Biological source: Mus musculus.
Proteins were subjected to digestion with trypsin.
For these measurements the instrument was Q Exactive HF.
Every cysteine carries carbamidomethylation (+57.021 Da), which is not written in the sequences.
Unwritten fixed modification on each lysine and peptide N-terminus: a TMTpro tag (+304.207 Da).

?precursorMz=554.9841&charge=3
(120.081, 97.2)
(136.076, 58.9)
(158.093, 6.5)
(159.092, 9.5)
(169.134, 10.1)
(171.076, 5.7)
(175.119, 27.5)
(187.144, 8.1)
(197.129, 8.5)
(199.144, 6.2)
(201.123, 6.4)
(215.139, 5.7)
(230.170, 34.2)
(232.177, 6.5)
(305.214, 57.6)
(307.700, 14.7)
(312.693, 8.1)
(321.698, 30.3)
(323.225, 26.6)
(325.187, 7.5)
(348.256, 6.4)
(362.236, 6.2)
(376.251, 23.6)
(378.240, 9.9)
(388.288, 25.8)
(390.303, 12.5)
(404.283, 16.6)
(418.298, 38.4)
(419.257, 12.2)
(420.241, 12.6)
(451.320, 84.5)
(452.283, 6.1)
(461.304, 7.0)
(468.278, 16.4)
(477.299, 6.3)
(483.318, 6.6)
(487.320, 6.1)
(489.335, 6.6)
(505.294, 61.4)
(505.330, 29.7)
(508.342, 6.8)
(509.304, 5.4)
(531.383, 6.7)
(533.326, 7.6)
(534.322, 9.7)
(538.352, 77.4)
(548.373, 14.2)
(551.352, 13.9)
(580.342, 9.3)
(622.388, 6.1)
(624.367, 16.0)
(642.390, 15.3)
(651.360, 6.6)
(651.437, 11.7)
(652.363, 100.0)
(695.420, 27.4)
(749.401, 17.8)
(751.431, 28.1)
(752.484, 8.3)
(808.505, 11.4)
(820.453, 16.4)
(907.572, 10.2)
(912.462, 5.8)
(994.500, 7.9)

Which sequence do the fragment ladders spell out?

Neutral precursor mass: 1661.930 Da, from m/z 554.9841 at charge 3+.

For the y series, read from the C-terminus and start from water plus a proton (19.018):
y1 451.320: +432.302 = K(+304.21)
y2 538.352: +87.032 = S
y3 651.437: +113.085 = L/I
y4 752.484: +101.047 = T
From the end of the y ladder to the whole peptide (MH+): 910.45 = a gap that this step does not resolve

b ions: N-terminus first, starting mass one proton (1.007):
b1 376.251: +375.244 = A with the terminal +304.21
b2 505.294: +129.043 = E
b3 652.363: +147.069 = F
b4 751.431: +99.068 = V

Given the precursor mass, the b ion at 751.431 and the y ion at 752.484 break bonds that are 160.03 apart: C(+57.02)

The sequence assigned to this spectrum is AEFVCTISK, and its computed mass is 1661.931 Da. The steps do not tell L from I, so the letters chosen there are not shown by the ladders.

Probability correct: 99%
Assignments: imm(F) = 120.081, internal-TI-CO = 187.144, internal-TI-H2O = 197.129, internal-IS = 201.123, internal-TI = 215.139, tag ion = 305.214, a1 = 348.256, b1 = 376.251, y1 = 451.320, a2 = 477.299, b2 = 505.294, y2 = 538.352, a3 = 624.367, y3 = 651.437, b3 = 652.363, b4 = 751.431, y4 = 752.484, b6-H2O = 994.500